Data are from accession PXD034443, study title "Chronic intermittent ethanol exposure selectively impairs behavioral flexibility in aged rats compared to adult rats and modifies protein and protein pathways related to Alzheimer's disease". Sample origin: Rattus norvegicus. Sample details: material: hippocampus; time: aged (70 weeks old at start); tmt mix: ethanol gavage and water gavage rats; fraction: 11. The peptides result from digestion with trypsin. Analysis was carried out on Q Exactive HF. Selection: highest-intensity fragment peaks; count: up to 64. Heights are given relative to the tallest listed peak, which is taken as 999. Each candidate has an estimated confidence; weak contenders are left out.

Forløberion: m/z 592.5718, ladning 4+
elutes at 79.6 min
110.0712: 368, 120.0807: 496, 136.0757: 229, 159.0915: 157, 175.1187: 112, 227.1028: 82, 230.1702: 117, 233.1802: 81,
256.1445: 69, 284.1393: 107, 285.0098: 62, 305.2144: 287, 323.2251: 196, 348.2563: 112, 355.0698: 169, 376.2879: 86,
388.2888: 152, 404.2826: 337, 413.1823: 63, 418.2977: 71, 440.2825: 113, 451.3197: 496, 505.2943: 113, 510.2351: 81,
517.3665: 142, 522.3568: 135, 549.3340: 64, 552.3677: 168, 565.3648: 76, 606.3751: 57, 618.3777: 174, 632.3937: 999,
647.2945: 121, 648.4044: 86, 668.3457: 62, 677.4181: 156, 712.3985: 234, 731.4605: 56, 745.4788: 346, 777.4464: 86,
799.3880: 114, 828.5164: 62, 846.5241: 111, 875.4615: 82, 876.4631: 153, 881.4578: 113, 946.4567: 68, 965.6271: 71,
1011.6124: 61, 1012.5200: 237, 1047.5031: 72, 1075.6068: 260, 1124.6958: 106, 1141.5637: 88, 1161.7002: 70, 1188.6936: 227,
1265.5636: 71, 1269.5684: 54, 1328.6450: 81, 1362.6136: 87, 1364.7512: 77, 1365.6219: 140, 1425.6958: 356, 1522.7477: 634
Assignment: [+304.2071]-VIDLTPPWEHYC[+57.0215]TK[+304.2071] [0.99]
Error: -0.4 ppm | Matched intensity: 45% | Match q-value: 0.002 | Order taken from the database: P6-W8
Peak annotations: [(451.3197, "y1"), (552.3677, "y2"), (712.3985, "y3"), (875.4615, "y4"), (1012.5200, "y5"), (1141.5637, "y6"), (404.2826, "b1"), (517.3665, "b2"), (632.3937, "b3"), (745.4788, "b4"), (846.5241, "b5"), (828.5164, "b5-18"), (376.2879, "a1"), (413.1823, "int PWE"), (510.2351, "int PPWE"), (647.2945, "int PPWEH"), (110.0712, "Imm-H"), (136.0757, "Imm-Y"), (159.0915, "Imm-W"), (305.2144, "tag ion")]